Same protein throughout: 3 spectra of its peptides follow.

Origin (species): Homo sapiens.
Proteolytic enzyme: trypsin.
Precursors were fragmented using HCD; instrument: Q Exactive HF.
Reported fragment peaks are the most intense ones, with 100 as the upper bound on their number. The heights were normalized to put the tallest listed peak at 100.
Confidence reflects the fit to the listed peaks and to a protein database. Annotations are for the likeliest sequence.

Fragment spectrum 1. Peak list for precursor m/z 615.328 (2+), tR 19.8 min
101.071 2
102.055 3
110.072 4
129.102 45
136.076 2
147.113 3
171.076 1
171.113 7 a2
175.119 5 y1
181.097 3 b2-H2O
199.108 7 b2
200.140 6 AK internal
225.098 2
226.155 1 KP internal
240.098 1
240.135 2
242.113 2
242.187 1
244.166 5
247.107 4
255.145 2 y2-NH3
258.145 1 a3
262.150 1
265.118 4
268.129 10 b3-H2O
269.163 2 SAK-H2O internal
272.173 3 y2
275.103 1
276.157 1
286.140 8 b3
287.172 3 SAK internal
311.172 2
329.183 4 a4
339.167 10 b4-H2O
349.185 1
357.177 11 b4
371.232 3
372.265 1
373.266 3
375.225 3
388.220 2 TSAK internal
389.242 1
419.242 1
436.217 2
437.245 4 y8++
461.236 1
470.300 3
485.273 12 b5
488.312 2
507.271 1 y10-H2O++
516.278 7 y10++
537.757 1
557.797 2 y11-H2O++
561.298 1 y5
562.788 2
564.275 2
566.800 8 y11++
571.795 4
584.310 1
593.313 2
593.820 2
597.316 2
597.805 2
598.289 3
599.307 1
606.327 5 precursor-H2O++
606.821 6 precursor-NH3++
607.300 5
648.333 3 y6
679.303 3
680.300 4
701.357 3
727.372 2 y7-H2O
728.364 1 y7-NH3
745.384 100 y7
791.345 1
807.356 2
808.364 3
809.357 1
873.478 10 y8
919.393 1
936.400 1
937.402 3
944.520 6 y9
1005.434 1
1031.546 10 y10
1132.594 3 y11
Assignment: PTSAKPSSTTPR
Match confidence: very strong, 99%

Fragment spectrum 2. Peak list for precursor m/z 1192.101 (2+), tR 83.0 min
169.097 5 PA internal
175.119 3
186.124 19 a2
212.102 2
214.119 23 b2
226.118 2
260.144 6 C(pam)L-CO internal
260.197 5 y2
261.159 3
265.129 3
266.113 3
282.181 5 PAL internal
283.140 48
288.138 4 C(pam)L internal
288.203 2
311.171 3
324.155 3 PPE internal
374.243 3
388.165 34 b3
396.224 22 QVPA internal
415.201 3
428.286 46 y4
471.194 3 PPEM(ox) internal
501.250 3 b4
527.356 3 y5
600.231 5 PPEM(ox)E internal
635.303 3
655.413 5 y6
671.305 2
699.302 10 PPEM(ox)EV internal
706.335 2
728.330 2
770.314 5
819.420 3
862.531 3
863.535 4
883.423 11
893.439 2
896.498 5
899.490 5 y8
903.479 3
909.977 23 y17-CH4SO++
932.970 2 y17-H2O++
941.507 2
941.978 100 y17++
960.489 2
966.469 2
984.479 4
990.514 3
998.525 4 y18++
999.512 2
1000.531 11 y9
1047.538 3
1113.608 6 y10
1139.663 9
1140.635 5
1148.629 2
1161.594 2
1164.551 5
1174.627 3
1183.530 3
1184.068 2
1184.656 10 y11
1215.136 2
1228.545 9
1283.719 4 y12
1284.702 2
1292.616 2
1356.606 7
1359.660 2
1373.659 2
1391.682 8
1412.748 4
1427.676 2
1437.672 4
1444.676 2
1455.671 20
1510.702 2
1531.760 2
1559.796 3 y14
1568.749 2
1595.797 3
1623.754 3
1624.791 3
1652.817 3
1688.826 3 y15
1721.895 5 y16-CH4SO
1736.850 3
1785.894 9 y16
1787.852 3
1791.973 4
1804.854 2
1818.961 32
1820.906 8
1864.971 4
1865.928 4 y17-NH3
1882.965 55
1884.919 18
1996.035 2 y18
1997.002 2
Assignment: NVC(pam)LPPEM(ox)EVALTEDQVPALK
Match confidence: strong, 90%

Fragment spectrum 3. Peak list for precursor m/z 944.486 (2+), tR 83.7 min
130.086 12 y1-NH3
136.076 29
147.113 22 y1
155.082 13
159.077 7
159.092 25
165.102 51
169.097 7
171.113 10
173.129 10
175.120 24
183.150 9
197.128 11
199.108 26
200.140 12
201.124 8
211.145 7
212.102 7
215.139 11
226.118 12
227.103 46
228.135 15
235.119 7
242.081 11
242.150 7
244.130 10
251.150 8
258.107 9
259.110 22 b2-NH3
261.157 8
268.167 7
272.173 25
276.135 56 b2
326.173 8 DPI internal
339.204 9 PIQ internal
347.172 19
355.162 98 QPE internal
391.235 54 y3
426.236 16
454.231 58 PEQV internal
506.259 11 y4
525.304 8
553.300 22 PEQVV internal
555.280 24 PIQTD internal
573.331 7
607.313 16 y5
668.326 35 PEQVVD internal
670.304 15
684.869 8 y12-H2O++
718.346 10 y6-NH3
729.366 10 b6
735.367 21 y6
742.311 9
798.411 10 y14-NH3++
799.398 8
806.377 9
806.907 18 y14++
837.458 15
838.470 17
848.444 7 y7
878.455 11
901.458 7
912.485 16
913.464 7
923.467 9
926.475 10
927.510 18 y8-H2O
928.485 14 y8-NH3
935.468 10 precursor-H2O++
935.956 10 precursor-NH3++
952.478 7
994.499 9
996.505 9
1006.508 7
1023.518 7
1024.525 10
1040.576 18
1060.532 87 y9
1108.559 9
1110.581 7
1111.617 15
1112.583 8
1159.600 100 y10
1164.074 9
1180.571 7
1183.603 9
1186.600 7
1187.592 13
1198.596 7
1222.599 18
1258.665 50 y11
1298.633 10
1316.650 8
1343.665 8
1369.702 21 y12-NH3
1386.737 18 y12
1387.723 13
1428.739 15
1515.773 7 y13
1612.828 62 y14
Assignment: FQPEQVVDPIQTDPFK
Match confidence: very strong, 99%

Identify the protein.
Microtubule-associated protein 4 (MAP4, P27816).

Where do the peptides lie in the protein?
FQPEQVVDPIQTDPFK (127-142), NVCLPPEMEVALTEDQVPALK (533-553), PTSAKPSSTTPR (908-919).

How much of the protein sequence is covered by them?
4% (49 of 1152 residues).